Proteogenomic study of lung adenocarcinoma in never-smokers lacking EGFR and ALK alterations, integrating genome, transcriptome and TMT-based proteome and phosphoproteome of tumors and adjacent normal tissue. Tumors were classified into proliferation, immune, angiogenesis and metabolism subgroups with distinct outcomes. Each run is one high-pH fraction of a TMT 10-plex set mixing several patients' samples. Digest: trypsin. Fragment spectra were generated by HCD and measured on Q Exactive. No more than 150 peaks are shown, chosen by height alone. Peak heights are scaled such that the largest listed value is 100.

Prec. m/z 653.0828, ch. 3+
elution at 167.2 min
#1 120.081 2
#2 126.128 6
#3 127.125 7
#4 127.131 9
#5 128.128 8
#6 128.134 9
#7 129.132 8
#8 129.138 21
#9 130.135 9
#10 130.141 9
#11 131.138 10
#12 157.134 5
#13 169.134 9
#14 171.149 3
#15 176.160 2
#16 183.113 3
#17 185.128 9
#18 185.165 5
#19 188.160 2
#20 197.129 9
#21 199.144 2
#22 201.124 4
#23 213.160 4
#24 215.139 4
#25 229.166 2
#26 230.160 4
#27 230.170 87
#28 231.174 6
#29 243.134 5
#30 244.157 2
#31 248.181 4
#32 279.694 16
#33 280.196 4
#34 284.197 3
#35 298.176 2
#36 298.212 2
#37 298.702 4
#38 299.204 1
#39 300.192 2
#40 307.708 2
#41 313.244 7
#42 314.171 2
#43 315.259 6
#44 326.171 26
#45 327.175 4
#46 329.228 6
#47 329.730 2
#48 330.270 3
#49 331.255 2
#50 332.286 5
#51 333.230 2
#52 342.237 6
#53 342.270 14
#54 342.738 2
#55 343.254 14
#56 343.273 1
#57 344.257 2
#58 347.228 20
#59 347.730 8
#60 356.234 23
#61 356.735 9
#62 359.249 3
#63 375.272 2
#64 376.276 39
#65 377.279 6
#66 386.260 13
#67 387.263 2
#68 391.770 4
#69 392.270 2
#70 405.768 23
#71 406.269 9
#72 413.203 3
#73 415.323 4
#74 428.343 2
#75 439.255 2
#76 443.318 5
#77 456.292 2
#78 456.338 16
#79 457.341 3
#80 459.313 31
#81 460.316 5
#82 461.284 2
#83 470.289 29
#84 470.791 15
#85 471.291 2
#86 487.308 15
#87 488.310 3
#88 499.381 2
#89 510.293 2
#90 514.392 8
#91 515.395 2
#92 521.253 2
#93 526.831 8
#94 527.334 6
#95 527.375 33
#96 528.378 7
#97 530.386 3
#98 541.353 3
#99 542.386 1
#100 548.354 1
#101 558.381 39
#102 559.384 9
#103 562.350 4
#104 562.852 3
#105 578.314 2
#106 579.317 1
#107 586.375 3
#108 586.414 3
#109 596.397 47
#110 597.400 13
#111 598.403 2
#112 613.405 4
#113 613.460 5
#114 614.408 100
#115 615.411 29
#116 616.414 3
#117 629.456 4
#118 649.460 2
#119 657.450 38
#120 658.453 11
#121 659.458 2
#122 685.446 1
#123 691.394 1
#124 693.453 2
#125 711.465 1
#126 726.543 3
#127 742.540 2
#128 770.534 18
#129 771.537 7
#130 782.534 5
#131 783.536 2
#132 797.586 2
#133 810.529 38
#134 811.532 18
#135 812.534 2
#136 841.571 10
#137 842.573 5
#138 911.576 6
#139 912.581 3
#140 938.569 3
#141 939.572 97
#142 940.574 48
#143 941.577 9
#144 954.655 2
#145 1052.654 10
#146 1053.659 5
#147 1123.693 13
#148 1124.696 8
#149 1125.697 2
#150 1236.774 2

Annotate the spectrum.
mz,ion
376.28,y1
343.25,b1
456.34,b2
527.38,b3
614.41,b4
711.47,b5
810.53,b6
939.57,b7
1052.65,b8
1123.69,b9
1236.77,b10
359.25,y1-17
459.31,y2-64
558.38,y3-64
657.45,y4-64
770.53,y5-64
841.57,y6-64
954.66,y7-64
596.40,b4-18
693.45,b5-18
315.26,a1
428.34,a2
499.38,a3
586.41,a4
782.53,a6
911.58,a7
284.20,int(ALV)
298.21,int(LAL)
314.17,int(ELA)
326.17,int(PVE)
413.20,int(SPVE)
439.26,int(PVEL)
510.29,int(PVELA)
230.17,whole tag
126.13,reporter
127.13,reporter
127.13,reporter
128.13,reporter
128.13,reporter
129.13,reporter
129.14,reporter
130.14,reporter
130.14,reporter
131.14,reporter
231.17,whole tag iso1
327.18,int(PVE) iso1
344.26,b1 iso1
377.28,y1 iso1
457.34,b2 iso1
460.32,y2-64 iso1
528.38,b3 iso1
559.38,y3-64 iso1
597.40,b4-18 iso1
598.40,b4-18 iso2
615.41,b4 iso1
616.41,b4 iso2
658.45,y4-64 iso1
659.46,y4-64 iso2
771.54,y5-64 iso1
783.54,a6 iso1
811.53,b6 iso1
812.53,b6 iso2
842.57,y6-64 iso1
912.58,a7 iso1
940.57,b7 iso1
941.58,b7 iso2
1053.66,b8 iso1
1124.70,b9 iso1
1125.70,b9 iso2

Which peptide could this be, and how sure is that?
[TMT6plex]-ILASPVELALVVM[Oxidation]K[TMT6plex], 90%

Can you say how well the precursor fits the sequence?
The m/z calculates to 653.0772, so the error is +8.5 ppm.

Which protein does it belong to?
UDP-glucose:glycoprotein glucosyltransferase 1 (UGGT1, Q9NYU2), residues 334 to 347.